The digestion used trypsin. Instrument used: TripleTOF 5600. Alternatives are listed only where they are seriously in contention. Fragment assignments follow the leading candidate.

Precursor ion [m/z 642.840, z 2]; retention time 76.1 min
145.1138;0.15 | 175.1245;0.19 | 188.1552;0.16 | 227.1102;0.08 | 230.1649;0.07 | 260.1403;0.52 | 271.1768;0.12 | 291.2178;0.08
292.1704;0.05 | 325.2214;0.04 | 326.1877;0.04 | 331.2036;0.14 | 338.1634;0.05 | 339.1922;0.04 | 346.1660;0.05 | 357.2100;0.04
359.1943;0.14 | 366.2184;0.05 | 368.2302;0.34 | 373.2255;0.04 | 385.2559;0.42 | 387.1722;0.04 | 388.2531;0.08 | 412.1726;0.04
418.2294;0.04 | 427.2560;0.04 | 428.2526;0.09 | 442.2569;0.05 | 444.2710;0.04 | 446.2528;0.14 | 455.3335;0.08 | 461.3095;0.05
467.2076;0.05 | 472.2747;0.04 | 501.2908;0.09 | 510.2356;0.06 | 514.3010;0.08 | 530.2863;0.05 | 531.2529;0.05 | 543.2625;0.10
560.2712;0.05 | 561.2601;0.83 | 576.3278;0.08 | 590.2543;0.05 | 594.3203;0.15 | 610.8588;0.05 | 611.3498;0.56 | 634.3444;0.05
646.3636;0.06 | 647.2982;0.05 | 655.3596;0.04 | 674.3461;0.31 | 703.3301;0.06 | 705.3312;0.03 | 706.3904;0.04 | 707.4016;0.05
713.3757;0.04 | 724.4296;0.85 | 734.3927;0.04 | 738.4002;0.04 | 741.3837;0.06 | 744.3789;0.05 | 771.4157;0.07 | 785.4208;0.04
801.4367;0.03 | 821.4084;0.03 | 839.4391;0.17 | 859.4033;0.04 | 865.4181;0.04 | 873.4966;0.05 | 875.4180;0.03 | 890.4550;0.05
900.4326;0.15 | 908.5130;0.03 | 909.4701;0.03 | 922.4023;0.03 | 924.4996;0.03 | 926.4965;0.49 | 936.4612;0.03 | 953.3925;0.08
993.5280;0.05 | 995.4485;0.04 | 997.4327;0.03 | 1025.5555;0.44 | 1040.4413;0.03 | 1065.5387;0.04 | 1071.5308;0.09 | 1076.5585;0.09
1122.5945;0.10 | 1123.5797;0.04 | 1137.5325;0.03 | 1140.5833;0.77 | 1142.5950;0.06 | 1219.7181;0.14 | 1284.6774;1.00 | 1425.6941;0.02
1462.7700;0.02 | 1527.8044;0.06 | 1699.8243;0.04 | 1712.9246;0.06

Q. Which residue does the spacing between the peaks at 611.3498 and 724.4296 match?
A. Measured gap 113.0798 versus residue mass 113.0841: a match to leucine or isoleucine (L/I).

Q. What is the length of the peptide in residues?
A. 10 amino acid residues.

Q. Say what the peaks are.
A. y3 +PLR 385.2559, y4 +E 514.3010, y5 +P 611.3498, y6 +L 724.4296, y8 +SD 926.4965, y9 +V 1025.5555, b1 +[iTRAQ4plex]-D 260.1403, b4 +VSD 561.2601, b5 +L 674.3461, b6 +P 771.4157, b7 +E 900.4326, y2-NH3 271.1768, y3-NH3 368.2302, y5-NH3 594.3203, y6-NH3 707.4016, y8-NH3 909.4701, b4-H2O 543.2625, a2 331.2036, parent-NH3^2+ 634.3444

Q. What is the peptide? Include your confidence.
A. [iTRAQ4plex]-DVSDLPEPLR (99%)

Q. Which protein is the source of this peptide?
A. Inorganic pyrophosphatase (ppa, B7J515), residues 122 to 131.

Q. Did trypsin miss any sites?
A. No.

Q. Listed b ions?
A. b1, b4, b5, b6 and b7.

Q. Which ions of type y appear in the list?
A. y3, y4, y5, y6, y8 and y9.